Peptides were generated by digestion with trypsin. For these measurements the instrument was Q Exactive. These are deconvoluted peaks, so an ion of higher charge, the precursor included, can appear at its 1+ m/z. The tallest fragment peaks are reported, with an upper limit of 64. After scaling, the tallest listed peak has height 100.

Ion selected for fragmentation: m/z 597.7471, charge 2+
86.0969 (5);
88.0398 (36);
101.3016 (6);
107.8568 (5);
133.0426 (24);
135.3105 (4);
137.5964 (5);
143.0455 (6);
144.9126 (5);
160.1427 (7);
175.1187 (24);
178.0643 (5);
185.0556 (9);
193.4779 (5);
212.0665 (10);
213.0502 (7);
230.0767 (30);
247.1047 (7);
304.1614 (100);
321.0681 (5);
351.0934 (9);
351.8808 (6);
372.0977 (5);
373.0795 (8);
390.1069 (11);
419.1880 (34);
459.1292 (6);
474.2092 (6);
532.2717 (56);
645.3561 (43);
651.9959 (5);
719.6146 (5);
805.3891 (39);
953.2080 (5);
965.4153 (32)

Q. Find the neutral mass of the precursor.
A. The m/z less the proton mass (1.00728), all multiplied by 2, is 1193.480 Da.

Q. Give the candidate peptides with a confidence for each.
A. DNC(+57.02)C(+57.02)ILDER
Reliability: very strong

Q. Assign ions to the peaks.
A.
86.10 imm L/I
88.04 a1
133.04 imm C(cam)
175.12 y1
212.07 b2-H2O
213.05 b2-NH3
230.08 b2
304.16 y2
321.07 int C(+57.02)C(+57.02)
372.10 b3-H2O
373.08 b3-NH3
390.11 b3
419.19 y3
474.21 y7-H2O^2+
532.27 y4
645.36 y5
805.39 y6
965.42 y7

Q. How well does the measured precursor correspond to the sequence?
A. The error is -0.7 ppm, given a calculated m/z of 597.7475.